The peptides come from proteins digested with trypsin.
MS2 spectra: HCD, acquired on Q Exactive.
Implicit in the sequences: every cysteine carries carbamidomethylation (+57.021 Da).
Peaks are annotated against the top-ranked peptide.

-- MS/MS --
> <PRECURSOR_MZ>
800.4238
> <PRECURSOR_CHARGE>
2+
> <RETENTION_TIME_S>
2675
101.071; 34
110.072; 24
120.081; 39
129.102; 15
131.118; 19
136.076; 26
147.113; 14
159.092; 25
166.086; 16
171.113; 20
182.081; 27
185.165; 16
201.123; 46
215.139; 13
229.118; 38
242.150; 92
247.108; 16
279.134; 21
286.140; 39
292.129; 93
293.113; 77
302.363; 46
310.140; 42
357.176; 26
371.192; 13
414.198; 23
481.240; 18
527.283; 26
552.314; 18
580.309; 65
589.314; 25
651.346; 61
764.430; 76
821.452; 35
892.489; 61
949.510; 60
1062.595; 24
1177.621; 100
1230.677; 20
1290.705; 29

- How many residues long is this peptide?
  Residues: 15.

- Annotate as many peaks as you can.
  182.081 y_1 +Y, 310.140 y_2 +Q, 215.139 b_2 +LT, 481.240 b_4 +EH, 580.309 b_5 +V, 651.346 b_6 +A, 764.430 b_7 +L, 821.452 b_8 +G, 892.489 b_9 +A, 949.510 b_10 +G, 1062.595 b_11 +L, 1177.621 b_12 +D, 589.314 b_12^2, 1290.705 b_13 +L, 292.129 y_2-H2O, 293.113 y_2-NH3, 552.314 a_5, 171.113 VA internal, 201.123 LD-CO internal, 229.118 LD internal, 242.150 LQ internal, 286.140 GLD internal, 357.176 DLQ internal, 101.071 Q immonium, 110.072 H immonium, 136.076 Y immonium

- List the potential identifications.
  LTEHVALGAGLDLQY
Posterior probability: 99%

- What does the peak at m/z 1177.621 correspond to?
  The ion b_12 accounts for m/z 1177.621: the first 12 residues (LTEHVALGAGLD), charge 1+.

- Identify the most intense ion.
  Ion b_12 is the peak at m/z 1177.621: the first 12 residues (LTEHVALGAGLD), charge 1+.